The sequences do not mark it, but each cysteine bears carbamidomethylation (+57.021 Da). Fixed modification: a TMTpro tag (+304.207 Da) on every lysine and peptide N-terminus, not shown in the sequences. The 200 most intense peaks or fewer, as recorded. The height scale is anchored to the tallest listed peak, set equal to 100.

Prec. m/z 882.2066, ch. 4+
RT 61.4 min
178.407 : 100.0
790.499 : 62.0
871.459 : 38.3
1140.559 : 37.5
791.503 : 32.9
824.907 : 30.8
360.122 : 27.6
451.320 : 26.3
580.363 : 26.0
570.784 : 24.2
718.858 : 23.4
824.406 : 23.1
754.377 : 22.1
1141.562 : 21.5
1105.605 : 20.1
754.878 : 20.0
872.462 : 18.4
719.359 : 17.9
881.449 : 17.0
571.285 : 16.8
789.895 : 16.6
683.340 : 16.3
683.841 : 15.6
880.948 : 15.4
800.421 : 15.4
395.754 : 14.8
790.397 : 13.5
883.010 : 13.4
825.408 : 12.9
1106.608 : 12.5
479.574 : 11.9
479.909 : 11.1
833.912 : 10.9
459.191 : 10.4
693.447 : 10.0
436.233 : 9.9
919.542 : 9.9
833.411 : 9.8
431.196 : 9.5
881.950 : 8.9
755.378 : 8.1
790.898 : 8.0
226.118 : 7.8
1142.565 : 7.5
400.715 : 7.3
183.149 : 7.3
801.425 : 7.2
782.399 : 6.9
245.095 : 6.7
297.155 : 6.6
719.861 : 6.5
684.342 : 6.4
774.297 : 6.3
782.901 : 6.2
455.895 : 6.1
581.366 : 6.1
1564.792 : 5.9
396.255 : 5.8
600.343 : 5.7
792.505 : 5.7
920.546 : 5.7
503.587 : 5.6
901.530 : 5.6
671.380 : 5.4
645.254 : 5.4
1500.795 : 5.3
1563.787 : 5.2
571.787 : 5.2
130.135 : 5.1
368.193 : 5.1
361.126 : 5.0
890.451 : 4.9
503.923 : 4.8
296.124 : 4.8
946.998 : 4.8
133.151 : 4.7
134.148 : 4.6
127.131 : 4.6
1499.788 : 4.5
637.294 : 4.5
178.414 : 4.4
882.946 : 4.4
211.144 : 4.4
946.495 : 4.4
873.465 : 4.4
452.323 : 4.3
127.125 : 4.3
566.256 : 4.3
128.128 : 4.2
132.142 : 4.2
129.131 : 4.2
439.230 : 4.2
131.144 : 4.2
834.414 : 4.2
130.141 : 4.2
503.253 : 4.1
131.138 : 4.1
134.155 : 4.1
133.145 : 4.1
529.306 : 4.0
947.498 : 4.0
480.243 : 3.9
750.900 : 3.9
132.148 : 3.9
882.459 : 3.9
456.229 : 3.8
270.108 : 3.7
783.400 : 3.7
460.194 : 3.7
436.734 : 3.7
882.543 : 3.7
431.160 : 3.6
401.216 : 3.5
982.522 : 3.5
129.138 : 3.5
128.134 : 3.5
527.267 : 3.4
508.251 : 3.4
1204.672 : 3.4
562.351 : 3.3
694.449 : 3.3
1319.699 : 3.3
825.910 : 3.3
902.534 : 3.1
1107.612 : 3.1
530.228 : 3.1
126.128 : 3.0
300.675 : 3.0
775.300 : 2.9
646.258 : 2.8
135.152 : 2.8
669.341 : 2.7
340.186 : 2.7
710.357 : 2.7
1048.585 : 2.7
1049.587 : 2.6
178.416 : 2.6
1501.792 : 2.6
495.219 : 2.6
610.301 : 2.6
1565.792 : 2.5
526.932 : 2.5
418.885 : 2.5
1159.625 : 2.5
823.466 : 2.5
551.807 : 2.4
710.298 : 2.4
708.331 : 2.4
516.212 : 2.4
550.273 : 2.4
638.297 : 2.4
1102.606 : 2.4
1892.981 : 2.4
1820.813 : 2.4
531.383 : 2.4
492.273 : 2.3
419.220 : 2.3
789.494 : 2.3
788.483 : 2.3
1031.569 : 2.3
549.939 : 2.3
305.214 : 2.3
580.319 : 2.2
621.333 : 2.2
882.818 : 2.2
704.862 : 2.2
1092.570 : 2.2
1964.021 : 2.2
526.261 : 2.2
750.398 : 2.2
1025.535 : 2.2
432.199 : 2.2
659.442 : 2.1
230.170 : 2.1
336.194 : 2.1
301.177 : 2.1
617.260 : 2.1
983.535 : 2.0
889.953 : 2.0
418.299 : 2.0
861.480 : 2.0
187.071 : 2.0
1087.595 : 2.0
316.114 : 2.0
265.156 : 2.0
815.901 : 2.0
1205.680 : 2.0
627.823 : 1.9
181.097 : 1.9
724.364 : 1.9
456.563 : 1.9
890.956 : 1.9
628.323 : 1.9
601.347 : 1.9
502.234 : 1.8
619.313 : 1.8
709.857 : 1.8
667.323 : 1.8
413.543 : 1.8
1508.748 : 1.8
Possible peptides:
1. SHAAEAPGDPQAAASLLAPM[Oxidation]DVGEEPLEK: 99%
PTMs: oxidation on M20
Theoretical neutral mass: 3524.7954 Da
Error: +0.5 ppm
Bonds covered: 25 of 28
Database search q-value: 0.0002
Source protein: Ectonucleotide pyrophosphatase/phosphodiesterase family member 1 (ENPP1, P22413)
Protein positions: 34-62
Taxon: Homo sapiens
Precursor neutral mass: 3524.797 Da
Stretches of unproven order: S1-H2, P7-G8, P19-M20
Peak identities: 126.128 (reporter), 127.125 (reporter), 127.131 (reporter), 128.128 (reporter), 128.134 (reporter), 129.131 (reporter), 129.138 (reporter), 130.135 (reporter), 130.141 (reporter), 131.138 (reporter), 131.144 (reporter), 132.142 (reporter), 132.148 (reporter), 133.145 (reporter), 133.151 (reporter), 134.148 (reporter), 134.155 (reporter), 135.152 (reporter), 183.149 (int. PL-CO), 187.071 (int. GE), 211.144 (int. PL), 226.118 (int. PQ), 245.095 (int. PM[Oxidation]), 265.156 (b2(2+)), 270.108 (int. PGD), 297.155 (int. PQA), 300.675 (b3(2+)), 301.177 (b3(2+) 13C), 305.214 (tag ion), 316.114 (int. GEE), 336.194 (b4(2+)), 340.186 (int. EPL), 360.122 (int. PM[Oxidation]D), 361.126 (int. PM[Oxidation]D 13C), 368.193 (int. PQAA), 395.754 (y4(2+)), 396.255 (y4(2+) 13C), 400.715 (b5(2+)), 401.216 (b5(2+) 13C), 431.160 (int. APM[Oxidation]D), 436.233 (b6(2+)), 436.734 (b6(2+) 13C), 439.230 (int. PQAAA), 451.320 (y1), 452.323 (y1 13C), 459.191 (int. PM[Oxidation]DV), 460.194 (int. PM[Oxidation]DV 13C), 495.219 (int. PGDPQ), 516.212 (int. PM[Oxidation]DVG), 526.261 (int. PQAAAS), 529.306 (b2), 562.351 (y2-H2O), 566.256 (int. PGDPQA), 570.784 (b9(2+)), 571.285 (b9(2+) 13C), 571.787 (b9(2+) 13C2), 580.363 (y2), 581.366 (y2 13C), 600.343 (b3), 601.347 (b3 13C), 610.301 (b10-H2O(2+)), 619.313 (b10(2+)), 645.254 (int. PM[Oxidation]DVGE), 646.258 (int. PM[Oxidation]DVGE 13C), 671.380 (b4), 683.340 (b11(2+)), 683.841 (b11(2+) 13C), 684.342 (b11(2+) 13C2), 693.447 (y3), 694.449 (y3 13C), 709.857 (b12-H2O(2+)), 710.357 (b12-H2O(2+) 13C), 718.858 (b12(2+)), 719.359 (b12(2+) 13C), 719.861 (b12(2+) 13C2), 750.398 (y11-CH4SO(2+)), 750.900 (y11-CH4SO(2+) 13C), 754.377 (b13(2+)), 754.878 (b13(2+) 13C), 755.378 (b13(2+) 13C2), 782.399 (y11(2+)), 782.901 (y11(2+) 13C), 783.400 (y11(2+) 13C2), 789.895 (b14(2+)), 790.397 (b14(2+) 13C), 790.499 (y4), 790.898 (b14(2+) 13C2), 791.503 (y4 13C), 792.505 (y4 13C2), 800.421 (b5), 801.425 (b5 13C), 824.406 (b15-H2O(2+)), 824.907 (b15-H2O(2+) 13C), 825.408 (b15-H2O(2+) 13C2), 825.910 (b15-H2O(2+) 13C3), 833.411 (b15(2+)), 833.912 (b15(2+) 13C), 834.414 (b15(2+) 13C2), 871.459 (b6), 872.462 (b6 13C), 873.465 (b6 13C2), 889.953 (b16(2+)), 901.530 (y5-H2O), 902.534 (y5-H2O 13C), 919.542 (y5), 920.546 (y5 13C), 946.495 (b17(2+)), 946.998 (b17(2+) 13C), 947.498 (b17(2+) 13C2), 1025.535 (b8), 1048.585 (y6), 1049.587 (y6 13C), 1087.595 (y7-H2O), 1105.605 (y7), 1106.608 (y7 13C), 1107.612 (y7 13C2), 1140.559 (b9), 1141.562 (b9 13C), 1142.565 (b9 13C2), 1204.672 (y8), 1205.680 (y8 13C), 1319.699 (y9), 1499.788 (y11-CH4SO), 1500.795 (y11-CH4SO 13C), 1501.792 (y11-CH4SO 13C2), 1563.787 (y11), 1564.792 (y11 13C), 1565.792 (y11 13C2)

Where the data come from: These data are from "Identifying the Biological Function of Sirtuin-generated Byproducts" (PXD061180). The sample comes from Homo sapiens. Cleavage enzyme: trypsin. Acquisition details: instrument Orbitrap Fusion Lumos, fragmentation HCD.